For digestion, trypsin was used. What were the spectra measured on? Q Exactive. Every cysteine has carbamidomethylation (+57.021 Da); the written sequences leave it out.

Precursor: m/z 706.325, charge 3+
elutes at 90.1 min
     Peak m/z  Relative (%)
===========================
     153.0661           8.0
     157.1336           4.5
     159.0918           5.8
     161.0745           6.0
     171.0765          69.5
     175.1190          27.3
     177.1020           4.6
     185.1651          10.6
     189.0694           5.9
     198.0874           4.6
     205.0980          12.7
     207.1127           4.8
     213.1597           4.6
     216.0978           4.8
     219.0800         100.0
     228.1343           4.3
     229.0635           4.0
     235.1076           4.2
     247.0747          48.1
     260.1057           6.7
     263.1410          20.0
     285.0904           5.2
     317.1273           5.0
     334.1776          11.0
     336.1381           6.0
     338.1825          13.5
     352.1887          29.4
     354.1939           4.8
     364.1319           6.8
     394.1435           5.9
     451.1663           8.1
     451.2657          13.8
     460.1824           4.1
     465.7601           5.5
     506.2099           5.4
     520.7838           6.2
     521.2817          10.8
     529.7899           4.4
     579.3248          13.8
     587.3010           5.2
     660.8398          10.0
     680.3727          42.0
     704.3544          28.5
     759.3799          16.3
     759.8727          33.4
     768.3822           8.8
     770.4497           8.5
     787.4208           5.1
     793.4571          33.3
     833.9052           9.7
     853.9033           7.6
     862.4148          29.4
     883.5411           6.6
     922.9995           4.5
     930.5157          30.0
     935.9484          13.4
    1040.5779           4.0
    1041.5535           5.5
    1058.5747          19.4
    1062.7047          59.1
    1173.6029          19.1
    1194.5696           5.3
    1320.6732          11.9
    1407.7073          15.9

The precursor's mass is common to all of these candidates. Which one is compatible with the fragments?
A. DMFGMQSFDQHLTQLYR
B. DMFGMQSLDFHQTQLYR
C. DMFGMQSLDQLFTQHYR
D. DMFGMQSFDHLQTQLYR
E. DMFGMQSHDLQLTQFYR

Final answer: A, DMFGMQSFDQHLTQLYR.

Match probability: 0.99
Fragment ions:
175.1190  y1
338.1825  y2
451.2657  y3
579.3248  y4
680.3727  y5
793.4571  y6
930.5157  y7
465.7601  y7(2+)
1058.5747  y8
529.7899  y8(2+)
1173.6029  y9
587.3010  y9(2+)
1320.6732  y10
660.8398  y10(2+)
1407.7073  y11
704.3544  y11(2+)
768.3822  y12(2+)
833.9052  y13(2+)
862.4148  y14(2+)
935.9484  y15(2+)
247.0747  b2
394.1435  b3
451.1663  b4
1041.5535  y8-17
520.7838  y8-18(2+)
521.2817  y8-17(2+)
759.3799  y12-18(2+)
759.8727  y12-17(2+)
853.9033  y14-17(2+)
229.0635  b2-18
219.0800  a2
161.0745  GM-28 internal
177.1020  FG-28 internal
189.0694  GM internal
198.0874  QS-18 internal
205.0980  FG internal
207.1127  SF-28 internal
216.0978  QS internal
235.1076  SF internal
260.1057  MQ internal
317.1273  GMQ internal
336.1381  MFG internal